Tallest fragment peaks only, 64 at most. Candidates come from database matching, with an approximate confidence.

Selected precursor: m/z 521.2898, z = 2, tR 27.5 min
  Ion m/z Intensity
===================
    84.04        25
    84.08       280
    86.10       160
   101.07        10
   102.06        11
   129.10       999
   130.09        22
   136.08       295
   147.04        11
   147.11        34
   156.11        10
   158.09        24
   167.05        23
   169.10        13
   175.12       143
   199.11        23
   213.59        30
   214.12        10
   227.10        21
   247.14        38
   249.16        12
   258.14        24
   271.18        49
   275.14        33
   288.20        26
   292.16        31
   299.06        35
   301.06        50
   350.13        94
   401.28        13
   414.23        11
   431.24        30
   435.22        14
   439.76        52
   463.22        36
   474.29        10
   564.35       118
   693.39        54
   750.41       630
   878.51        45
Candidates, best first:
- YKGEYILR (near certain)
Theoretical neutral mass: 1040.5655 Da | Share of listed intensity explained: 61% | Backbone bonds with an ion: 7 of 7 | Measured neutral mass: 1040.565 Da | Stretches of unproven order: none
Annotated peaks:
mz,ion
175.12,y1
288.20,y2
401.28,y3
564.35,y4
693.39,y5
750.41,y6
878.51,y7
439.76,y7++
292.16,b2
158.09,y1-NH3
271.18,y2-NH3
431.24,y7-NH3++
275.14,b2-NH3
350.13,int GEY
463.22,int GEYI
84.04,immonium E-H2O
84.08,immonium K-NH3
86.10,immonium L/I
102.06,immonium E
136.08,immonium Y

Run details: Sample from Hyphomicrobium sp. MC8b. Recorded for this sample: strain: MC8b; material: cells; medium: mineral minimal medium; time: exponential phase; genome: PRJEB40967. Cleavage enzyme: trypsin. Acquisition was done on Q Exactive HF.